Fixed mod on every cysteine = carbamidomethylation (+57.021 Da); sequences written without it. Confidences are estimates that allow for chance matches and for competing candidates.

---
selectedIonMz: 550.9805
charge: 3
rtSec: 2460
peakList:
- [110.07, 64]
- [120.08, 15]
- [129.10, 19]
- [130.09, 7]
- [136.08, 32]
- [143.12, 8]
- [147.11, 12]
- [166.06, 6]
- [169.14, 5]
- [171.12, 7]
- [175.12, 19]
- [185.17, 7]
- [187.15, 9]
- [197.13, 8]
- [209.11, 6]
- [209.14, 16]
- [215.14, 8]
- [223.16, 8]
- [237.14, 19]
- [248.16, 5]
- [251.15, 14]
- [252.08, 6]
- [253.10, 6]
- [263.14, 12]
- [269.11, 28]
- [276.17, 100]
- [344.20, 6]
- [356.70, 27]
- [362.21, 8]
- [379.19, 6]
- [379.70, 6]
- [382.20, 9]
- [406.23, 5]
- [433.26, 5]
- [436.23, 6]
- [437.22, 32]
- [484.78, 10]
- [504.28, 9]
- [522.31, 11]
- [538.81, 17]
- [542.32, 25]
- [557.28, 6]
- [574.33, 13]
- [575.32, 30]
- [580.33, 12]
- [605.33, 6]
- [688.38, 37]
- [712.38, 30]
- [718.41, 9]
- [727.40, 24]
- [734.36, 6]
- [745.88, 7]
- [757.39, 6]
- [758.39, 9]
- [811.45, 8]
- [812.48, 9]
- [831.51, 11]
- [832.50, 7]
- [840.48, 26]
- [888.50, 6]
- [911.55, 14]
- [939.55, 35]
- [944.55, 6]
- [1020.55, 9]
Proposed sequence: RNNATLGLVHAIDTR (confident)
PTMs: none; Chemical formula: C69H119N25O22; Calculated mass: 1649.8962 Da; Share of listed intensity explained: 61%; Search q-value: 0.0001; Source protein: Universal stress protein (BTBSAS_10282, A0A1D2JZV5); Protein positions: 31-45; Protein's organism: Brochothrix thermosphacta; Neutral mass: 1649.920 Da; Order taken from the database: R1-T5, L6-G7, I12-D13
Assigned peaks:
  175.12 y1
  276.17 y2
  504.28 y4
  575.32 y5
  712.38 y6
  356.70 y6++
  811.45 y7
  406.23 y7++
  557.28 b5
  727.40 b7
  840.48 b8
  939.55 b9
  538.81 b10++
  574.33 b11++
  688.38 b13++
  812.48 a8
  911.55 a9
  143.12 internal LG-CO
  171.12 internal LG
  187.15 internal TL-CO
  197.13 internal TL-H2O
  209.11 internal HA
  209.14 internal VH-CO
  215.14 internal TL
  237.14 internal VH
  437.22 internal HAID
  110.07 imm H

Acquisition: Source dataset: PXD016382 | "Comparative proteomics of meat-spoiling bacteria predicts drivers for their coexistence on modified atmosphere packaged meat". The sample: material: bacterial cells; medium: meat simulation medium; time: exponential growth phase. Protease used: trypsin. The spectra come from Q Exactive HF-X, and fragmentation was by HCD.